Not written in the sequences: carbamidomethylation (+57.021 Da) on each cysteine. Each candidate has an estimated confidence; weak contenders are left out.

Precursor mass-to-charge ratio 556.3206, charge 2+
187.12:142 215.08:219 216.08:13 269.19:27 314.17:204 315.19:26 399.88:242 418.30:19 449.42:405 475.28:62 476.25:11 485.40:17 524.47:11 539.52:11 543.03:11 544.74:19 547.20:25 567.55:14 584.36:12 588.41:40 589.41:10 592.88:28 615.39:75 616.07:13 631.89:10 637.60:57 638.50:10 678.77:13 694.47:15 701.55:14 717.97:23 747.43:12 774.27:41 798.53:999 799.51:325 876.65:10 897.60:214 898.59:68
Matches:
1. TIVPIIGGGER | 90%
Modified residues: none
Elemental formula: C49H86N14O15
Precursor mass error: -11.7 ppm
Share of listed intensity explained: 87%
Bond coverage: 5 of 10
Protein's organism: Bacillus subtilis
Measured neutral mass: 1110.627 Da
Peptide ends: one end was not made by the enzyme
Residues whose order the peaks leave open: T1-I2, P4-I5, G8-R11
What each peak is:
mz,ion
798.53,y_8
449.42,y_9²⁺
799.51,y_8 13C
399.88,y_8²⁺
215.08,b_2
897.60,y_9
314.17,b_3
187.12,a_2
898.59,y_9 13C
475.28,y_5
637.60,b_6
588.41,y_6
418.30,y_4
476.25,y_5 13C
589.41,y_6 13C
638.50,b_6 13C

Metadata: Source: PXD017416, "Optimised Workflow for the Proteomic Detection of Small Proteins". Taxonomy: Bacillus subtilis subsp. subtilis str. 168. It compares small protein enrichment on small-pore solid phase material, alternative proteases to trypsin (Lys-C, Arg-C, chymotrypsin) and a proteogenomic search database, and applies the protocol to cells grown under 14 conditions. The protein sample was treated with trypsin for digestion. Fragmentation: CID. Fragment m/z values are accurate only to about 0.5.